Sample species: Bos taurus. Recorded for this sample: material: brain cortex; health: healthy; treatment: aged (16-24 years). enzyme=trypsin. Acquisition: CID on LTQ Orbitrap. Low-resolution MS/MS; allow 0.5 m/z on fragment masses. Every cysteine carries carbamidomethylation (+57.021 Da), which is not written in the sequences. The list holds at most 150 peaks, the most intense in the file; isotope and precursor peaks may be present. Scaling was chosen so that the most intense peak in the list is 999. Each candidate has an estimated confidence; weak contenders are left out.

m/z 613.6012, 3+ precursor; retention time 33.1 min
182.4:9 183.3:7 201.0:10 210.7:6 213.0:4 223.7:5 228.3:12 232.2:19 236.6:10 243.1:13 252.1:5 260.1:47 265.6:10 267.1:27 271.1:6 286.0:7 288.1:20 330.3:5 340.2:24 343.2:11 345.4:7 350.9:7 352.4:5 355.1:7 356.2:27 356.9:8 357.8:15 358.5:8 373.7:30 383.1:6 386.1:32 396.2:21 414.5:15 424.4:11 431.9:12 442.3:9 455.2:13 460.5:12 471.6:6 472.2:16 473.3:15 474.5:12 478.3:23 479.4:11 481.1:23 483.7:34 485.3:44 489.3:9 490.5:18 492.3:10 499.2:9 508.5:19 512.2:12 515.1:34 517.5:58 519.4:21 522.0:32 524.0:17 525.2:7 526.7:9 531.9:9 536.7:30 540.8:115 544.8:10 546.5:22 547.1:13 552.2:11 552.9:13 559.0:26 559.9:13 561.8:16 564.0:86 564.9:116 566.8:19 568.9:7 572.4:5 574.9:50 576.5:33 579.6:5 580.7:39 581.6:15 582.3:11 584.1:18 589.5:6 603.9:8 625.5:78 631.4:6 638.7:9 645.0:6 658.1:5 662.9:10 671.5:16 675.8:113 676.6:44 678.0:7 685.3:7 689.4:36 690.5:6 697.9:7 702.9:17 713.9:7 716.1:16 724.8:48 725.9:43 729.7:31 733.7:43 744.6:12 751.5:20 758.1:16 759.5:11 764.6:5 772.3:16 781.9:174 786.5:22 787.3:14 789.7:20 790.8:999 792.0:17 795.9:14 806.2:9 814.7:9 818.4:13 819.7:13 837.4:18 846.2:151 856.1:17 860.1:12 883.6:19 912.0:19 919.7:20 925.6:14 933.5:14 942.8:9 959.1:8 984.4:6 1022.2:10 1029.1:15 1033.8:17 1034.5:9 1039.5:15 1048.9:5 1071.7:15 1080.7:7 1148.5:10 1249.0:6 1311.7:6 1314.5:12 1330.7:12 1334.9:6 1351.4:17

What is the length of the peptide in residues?
Its length is 16 residues.

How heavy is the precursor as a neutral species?
The expression (m/z − 1.00728) × 3 evaluates to 1837.782 Da.

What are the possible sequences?
* MQNDTTDNETAEKEGR: 99%

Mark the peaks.
y6 at 689.4; y9++ at 517.5; y10++ at 574.9; y11++ at 625.5; y14++ at 790.8; b2 at 260.1; y15-NH3++ at 846.2; y15-H2O+++ at 564.0; b3-H2O at 356.2; y12++ or b12++ at 675.8; y6 13C at 690.5

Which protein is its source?
L-caldesmon (Q8HYY3), residues 137 to 152 (shared; other genes: 2).

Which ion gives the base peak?
Peak at m/z 790.8, assigned y14++: the last 14 residues (NDTTDNETAEKEGR), charge 2+.

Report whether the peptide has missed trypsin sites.
1 skipped, after K13.